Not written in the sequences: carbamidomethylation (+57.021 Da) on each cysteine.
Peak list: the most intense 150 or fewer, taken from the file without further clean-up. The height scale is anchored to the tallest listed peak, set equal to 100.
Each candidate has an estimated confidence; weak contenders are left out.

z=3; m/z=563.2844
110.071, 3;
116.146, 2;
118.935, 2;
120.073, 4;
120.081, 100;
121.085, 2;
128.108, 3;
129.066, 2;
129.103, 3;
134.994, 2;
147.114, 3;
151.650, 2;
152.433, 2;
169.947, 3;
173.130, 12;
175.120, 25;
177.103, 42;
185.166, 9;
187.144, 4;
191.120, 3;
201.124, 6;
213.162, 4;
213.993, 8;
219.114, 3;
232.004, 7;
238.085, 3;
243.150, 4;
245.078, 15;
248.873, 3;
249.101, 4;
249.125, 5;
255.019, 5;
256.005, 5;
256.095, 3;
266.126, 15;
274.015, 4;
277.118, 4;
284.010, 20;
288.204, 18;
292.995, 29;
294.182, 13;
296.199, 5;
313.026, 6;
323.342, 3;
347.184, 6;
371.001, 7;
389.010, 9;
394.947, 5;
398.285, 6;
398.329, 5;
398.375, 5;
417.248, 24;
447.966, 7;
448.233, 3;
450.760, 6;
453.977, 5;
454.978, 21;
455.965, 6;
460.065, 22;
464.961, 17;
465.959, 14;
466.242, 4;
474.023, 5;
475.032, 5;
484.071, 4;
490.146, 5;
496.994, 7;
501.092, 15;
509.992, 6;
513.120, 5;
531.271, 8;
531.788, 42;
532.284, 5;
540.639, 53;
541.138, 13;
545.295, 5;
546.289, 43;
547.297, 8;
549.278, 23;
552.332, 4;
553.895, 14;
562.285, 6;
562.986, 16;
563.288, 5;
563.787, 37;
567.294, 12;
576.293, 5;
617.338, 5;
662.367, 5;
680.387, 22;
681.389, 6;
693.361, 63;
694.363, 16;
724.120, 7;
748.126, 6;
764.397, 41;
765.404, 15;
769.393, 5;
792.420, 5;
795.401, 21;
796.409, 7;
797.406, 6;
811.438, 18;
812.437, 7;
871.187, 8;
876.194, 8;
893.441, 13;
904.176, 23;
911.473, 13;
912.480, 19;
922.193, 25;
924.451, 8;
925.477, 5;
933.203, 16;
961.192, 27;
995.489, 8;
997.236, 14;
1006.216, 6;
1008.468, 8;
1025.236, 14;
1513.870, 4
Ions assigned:
immonium H 110.071
immonium F 120.081
immonium F isotope 121.085
y1 175.120
b2-17 249.101
b2 266.126
y2 288.204
y5^2 347.184
y3 417.248
b4-18 448.233
b4 466.242
y4 546.289
y4 isotope 547.297
b5-18 549.278
b5 567.294
b6-18 662.367
y5 693.361
y5 isotope 694.363
y6 764.397
y6 isotope 765.404
b7 795.401
b7 isotope 796.409
b7 2nd isotope 797.406
y7 893.441
b8 924.451
b9 995.489
y8 1008.468
Suggested sequence: HQLSTLDEAFEELR, probability 99%
Modified residues: none; Chemical formula: C73H114N20O26; Calculated mass: 1686.8213 Da; Cleavages seen: 11 of 13; From protein: Tripartite motif-containing protein 44 (TRIM44, Q96DX7); Protein positions: 210-223; Organism: Homo sapiens; Residues whose order the peaks leave open: H1-Q2, L3-S4

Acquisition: The sample material stems from Homo sapiens. Method used for fragmentation: HCD.